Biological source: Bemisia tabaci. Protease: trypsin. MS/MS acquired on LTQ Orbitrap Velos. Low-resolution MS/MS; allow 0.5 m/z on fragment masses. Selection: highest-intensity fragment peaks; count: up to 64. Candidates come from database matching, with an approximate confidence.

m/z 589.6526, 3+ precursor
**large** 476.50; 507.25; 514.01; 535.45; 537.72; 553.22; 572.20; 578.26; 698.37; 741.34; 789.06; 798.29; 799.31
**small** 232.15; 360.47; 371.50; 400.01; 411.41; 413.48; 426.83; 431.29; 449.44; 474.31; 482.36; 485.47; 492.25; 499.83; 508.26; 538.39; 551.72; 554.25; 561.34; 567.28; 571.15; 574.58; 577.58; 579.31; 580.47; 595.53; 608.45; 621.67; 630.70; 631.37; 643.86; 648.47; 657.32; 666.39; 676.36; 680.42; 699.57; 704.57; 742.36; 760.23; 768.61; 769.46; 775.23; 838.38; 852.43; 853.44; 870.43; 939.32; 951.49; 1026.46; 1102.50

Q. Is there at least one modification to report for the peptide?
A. No.

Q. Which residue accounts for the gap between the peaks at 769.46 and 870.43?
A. The distance between the peaks is 100.97, which fits the residue mass of threonine (T), 101.05.

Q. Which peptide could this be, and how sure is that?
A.
1. TADLLALATVGYAFQGR, 0.99

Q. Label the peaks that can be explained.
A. {"y2": 232.15, "y4": 507.25, "y5": 578.26, "y6": 741.34, "y7": 798.29, "y8²⁺": 449.44, "y9²⁺": 499.83, "y10²⁺": 535.45, "b7": 698.37, "b8": 769.46, "b9": 870.43, "b10²⁺": 485.47, "b11": 1026.46, "b11²⁺": 514.01, "b12²⁺": 595.53, "b13²⁺": 630.70, "b14²⁺": 704.57, "b15²⁺": 768.61, "y15-H2O²⁺": 789.06, "b6-H2O": 567.28, "b7-H2O": 680.42, "b9-H2O": 852.43, "b9-H2O²⁺": 426.83, "b10-H2O": 951.49, "b10-H2O²⁺": 476.50, "y4 13C": 508.26, "y5 13C": 579.31, "y6 13C": 742.36, "y7 13C": 799.31, "b9-H2O 13C": 853.44}